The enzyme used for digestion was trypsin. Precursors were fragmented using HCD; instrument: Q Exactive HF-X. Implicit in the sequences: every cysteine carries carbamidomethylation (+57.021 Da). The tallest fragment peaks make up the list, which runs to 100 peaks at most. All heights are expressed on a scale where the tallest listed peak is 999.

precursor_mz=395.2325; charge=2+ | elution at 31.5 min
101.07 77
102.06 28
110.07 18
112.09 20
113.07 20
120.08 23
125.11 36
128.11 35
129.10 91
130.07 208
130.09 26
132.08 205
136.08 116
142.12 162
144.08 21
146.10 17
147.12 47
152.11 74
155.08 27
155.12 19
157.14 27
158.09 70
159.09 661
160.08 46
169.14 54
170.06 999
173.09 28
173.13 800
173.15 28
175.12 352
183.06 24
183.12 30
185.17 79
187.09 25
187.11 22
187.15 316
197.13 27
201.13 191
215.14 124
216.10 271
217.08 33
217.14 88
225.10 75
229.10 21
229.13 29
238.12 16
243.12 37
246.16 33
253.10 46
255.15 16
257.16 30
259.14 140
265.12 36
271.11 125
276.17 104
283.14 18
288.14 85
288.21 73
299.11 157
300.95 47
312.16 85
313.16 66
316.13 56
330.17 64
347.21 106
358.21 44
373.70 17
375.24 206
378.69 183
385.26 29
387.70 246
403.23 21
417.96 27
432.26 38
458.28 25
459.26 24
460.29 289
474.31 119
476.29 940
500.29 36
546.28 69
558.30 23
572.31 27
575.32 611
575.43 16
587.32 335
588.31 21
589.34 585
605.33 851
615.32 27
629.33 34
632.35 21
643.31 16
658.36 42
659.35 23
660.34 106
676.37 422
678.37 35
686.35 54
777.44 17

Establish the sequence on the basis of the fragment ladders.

The uncharged mass of the precursor at m/z 395.2325 (2+) is 788.450 Da.

y fragments, read from the C-terminus, starting with one water and one proton (19.018):
y1 175.12: +156.10 = R
y2 246.16: +71.04 = A
y3 347.21: +101.05 = T
y4 460.29: +113.08 = L/I
y5 575.32: +115.03 = D
y6 676.37: +101.05 = T
Remaining mass between the last y ion and MH+: 113.09 = L/I

b ions read from the N-terminal end; the starting point is a proton (1.007):
b2 215.14: +214.13 = a gap that could be L/I + T
b3 330.17: +115.03 = D

The match is LTDLTAR (calculated mass 788.439 Da). Caveat: nothing in these steps tells L from I.

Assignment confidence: 99%
Fragment matches: 112.09 is imm(R-NH3), 158.09 is y1-NH3+, 175.12 is y1+, 187.15 is a2+, 197.13 is b2-H2O+, 215.14 is b2+, 229.13 is y2-NH3+, 246.16 is y2+, 312.16 is b3-H2O+, 330.17 is b3+, 347.21 is y3+, 460.29 is y4+, 575.32 is y5+, 658.36 is y6-H2O+, 676.37 is y6+